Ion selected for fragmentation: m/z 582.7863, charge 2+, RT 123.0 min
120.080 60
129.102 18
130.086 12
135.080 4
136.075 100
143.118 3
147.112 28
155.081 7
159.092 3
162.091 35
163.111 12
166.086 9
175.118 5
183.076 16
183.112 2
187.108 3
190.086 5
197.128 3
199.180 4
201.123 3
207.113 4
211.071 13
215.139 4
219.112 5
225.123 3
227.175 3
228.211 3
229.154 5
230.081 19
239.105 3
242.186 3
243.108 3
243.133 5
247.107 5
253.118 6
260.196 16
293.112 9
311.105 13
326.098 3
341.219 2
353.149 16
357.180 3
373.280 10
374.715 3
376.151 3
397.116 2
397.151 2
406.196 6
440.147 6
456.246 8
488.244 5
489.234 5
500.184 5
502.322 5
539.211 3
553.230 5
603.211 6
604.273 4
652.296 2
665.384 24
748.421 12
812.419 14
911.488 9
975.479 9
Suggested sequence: [+42.0106]-FYM[+15.9949]YEILK, probability 45%; alternatively [+42.0106]-FYM[+15.9949]YELLK, probability 45%
These differ only by I and L, which have the same mass.
Measured neutral mass: 1163.558 Da
Ions assigned for the leading candidate: 147.112 -> y1, 260.196 -> y2, 373.280 -> y3, 502.322 -> y4, 665.384 -> y5, 812.419 -> y6, 975.479 -> y7, 488.244 -> y7 2+, 190.086 -> b1, 353.149 -> b2, 500.184 -> b3, 129.102 -> y1-H2O, 130.086 -> y1-NH3, 242.186 -> y2-H2O, 748.421 -> y6-CH4SO, 911.488 -> y7-CH4SO, 456.246 -> y7-CH4SO 2+, 162.091 -> a1, 199.180 -> internal-IL-CO, 215.139 -> internal-EI-CO, 225.123 -> internal-EI-H2O, 227.175 -> internal-IL, 243.133 -> internal-EI, 293.112 -> internal-YE, 311.105 -> internal-YM[+15.9949], 406.196 -> internal-YEI, 440.147 -> internal-M[+15.9949]YE, 553.230 -> internal-M[+15.9949]YEI, 603.211 -> internal-YM[+15.9949]YE, 120.080 -> imm F, 136.075 -> imm Y

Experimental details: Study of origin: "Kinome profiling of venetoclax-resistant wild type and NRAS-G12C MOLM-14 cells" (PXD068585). The sample material stems from Homo sapiens. Sample details: strain: MOLM-14; material: cells; genotype: NRAS G12C; extract: multiplexed kinase inhibitor bead enrichment. Cleavage enzyme: trypsin. Mass spectrometer: Q Exactive HF. Fragmentation method: HCD.